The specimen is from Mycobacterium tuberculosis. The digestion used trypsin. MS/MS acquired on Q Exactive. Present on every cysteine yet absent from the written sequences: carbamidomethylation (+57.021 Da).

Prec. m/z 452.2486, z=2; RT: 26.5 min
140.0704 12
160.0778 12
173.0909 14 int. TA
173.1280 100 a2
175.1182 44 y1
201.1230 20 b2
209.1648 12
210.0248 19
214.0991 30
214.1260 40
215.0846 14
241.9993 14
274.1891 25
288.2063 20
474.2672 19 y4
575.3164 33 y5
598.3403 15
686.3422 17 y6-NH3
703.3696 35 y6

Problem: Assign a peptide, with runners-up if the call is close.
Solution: SLQTALDR
Confidence: 0.99

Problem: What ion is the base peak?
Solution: The signal at m/z 173.1280 is annotated a2: the first 2 residues (SL), charge 1+, minus CO.